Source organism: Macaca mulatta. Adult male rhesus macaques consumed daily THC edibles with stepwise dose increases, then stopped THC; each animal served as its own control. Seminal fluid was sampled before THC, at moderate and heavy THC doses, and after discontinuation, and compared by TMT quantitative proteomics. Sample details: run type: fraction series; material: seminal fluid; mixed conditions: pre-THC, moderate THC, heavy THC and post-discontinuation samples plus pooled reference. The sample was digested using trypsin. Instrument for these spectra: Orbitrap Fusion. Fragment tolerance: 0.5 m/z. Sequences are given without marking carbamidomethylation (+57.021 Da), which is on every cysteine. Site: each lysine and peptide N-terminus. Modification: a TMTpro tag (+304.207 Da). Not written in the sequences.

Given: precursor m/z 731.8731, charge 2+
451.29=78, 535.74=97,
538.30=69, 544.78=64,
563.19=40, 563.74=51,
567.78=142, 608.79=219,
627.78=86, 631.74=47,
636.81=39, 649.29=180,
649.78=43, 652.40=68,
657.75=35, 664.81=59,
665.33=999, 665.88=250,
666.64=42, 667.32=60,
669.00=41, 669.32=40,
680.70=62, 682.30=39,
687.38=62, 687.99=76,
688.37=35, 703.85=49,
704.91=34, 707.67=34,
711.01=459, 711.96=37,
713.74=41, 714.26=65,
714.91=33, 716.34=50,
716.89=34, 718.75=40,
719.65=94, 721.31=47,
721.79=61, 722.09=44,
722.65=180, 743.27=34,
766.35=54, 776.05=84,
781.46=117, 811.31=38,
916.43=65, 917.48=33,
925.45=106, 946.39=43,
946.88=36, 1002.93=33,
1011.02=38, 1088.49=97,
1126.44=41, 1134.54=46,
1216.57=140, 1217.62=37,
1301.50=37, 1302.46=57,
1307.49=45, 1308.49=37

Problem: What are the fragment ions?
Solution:
- y4, 538.30
- y6, 682.30
- y7, 811.31
- b3, 652.40
- b4, 781.46
- b6, 925.45
- b7, 1088.49
- b8, 1216.57
- p-H2O++, 722.65
- b8 M+1, 1217.62

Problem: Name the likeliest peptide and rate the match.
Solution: FSIEGSYQLD
Certainty: 0.99
Alternative assignments: nothing close

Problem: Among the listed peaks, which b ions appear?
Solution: b3, b4, b6, b7 and b8.

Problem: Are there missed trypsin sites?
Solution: Missed cleavages: none.

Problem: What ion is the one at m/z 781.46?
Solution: m/z 781.46 = b4; the first 4 residues (FSIE), charge 1+.